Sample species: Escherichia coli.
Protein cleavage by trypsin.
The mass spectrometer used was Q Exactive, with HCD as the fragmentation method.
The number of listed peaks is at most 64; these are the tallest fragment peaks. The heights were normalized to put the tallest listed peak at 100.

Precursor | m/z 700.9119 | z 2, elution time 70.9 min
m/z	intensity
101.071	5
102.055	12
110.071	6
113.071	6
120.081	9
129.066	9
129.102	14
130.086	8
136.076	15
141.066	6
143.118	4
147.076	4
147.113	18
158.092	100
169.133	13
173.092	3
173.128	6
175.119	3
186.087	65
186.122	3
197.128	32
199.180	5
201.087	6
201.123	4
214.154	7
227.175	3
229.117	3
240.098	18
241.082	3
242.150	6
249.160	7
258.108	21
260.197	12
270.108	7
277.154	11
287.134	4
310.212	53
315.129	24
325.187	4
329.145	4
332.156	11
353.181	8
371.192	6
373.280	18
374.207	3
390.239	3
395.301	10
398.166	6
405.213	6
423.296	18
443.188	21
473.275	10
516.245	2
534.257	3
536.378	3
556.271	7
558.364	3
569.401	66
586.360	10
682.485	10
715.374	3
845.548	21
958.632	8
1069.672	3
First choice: (+57.02)-GAEQIYIPVLIK (leaning)
Neutral mass: 1399.809 Da
Peak identities:
101.071	5	imm. Q
102.055	12	imm. E
110.071	6	unknown
113.071	6	unknown
120.081	9	unknown
129.066	9	unknown
129.102	14	y1-H2O
130.086	8	y1-NH3
136.076	15	imm. Y
141.066	6	unknown
143.118	4	unknown
147.076	4	unknown
147.113	18	y1
158.092	100	a2
169.133	13	internal-PV-CO
173.092	3	internal-AE-CO
173.128	6	unknown
175.119	3	unknown
186.087	65	b2
186.122	3	unknown
197.128	32	internal-PV
199.180	5	internal-LI-CO
201.087	6	internal-AE
201.123	4	unknown
214.154	7	internal-QI-CO
227.175	3	internal-LI
229.117	3	unknown
240.098	18	internal-EQ-H2O
241.082	3	unknown
242.150	6	internal-QI
249.160	7	internal-IY-CO
258.108	21	internal-EQ
260.197	12	y2
270.108	7	unknown
277.154	11	internal-IY
287.134	4	a3
310.212	53	internal-IPV
315.129	24	b3
325.187	4	unknown
329.145	4	internal-AEQ
332.156	11	unknown
353.181	8	internal-EQI-H2O
371.192	6	internal-EQI
373.280	18	y3
374.207	3	internal-YIP
390.239	3	internal-IYI
395.301	10	unknown
398.166	6	unknown
405.213	6	internal-QIY
423.296	18	internal-IPVL
443.188	21	b4
473.275	10	internal-YIPV
516.245	2	unknown
534.257	3	internal-EQIY
536.378	3	unknown
556.271	7	b5
558.364	3	unknown
569.401	66	y5
586.360	10	unknown
682.485	10	y6
715.374	3	unknown
845.548	21	y7
958.632	8	y8
1069.672	3	y9-NH3